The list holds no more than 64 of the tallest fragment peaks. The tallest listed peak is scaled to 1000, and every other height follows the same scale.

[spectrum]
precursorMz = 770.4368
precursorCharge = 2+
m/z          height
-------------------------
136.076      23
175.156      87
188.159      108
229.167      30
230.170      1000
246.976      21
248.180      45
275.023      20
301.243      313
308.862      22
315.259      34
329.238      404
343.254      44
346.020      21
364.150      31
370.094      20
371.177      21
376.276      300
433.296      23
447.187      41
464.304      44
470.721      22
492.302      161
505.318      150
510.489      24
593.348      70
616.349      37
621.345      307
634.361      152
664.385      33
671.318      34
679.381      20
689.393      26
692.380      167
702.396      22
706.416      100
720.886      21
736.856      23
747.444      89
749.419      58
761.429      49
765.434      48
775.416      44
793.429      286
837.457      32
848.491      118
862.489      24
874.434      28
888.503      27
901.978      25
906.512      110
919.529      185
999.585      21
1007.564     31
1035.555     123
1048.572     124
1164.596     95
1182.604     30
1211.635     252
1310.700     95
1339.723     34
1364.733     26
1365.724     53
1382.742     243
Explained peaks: y1 +K[TMT6plex] (376.28) | y2 +E (505.32) | y3 +E (634.36) | y4 +I (747.44) | y5 +T (848.49) | y6 +A (919.53) | y7 +E (1048.57) | y8 +Y (1211.64) | b1 +[TMT6plex]-V (329.24) | b2 +Y (492.30) | b3 +E (621.35) | b4 +A (692.38) | b5 +T (793.43) | b6 +I (906.51) | b7 +E (1035.56) | b8 +E (1164.60) | y3-H2O (616.35) | b5-H2O (775.42) | b6-H2O (888.50) | a1 (301.24) | a2 (464.30) | a3 (593.35) | a4 (664.39) | a5 (765.43) | a7 (1007.56) | parent-H2O++ (761.43) | YEA internal (364.15) | immonium Y (136.08) | intact tag (230.17)
Plausible peptides:
1) [TMT6plex]-VYEATIEEK[TMT6plex] [99%]
Monoisotopic mass: 1538.8598 Da; Precursor error: -0.5 ppm; Matched intensity: 76%; Bonds covered: 8 of 8; Taxon: Mus musculus; Measured neutral mass: 1538.859 Da

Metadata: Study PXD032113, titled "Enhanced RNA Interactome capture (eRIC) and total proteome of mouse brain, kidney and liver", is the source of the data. Sample source (organism): Mus musculus. Organ cryosections UV-crosslinked (254 nm) or not, lysed, poly(A) RNPs captured on LNA2.T beads and RNase-eluted; SP3 digestion, TMT10plex labelling, high-pH fractionation; nano-LC C18 on Orbitrap Fusion Lumos, positive DDA. Recorded for this sample: strain: C57BL/6J; genotype: wild type. Protease: trypsin. Acquisition instrument: Orbitrap Fusion Lumos.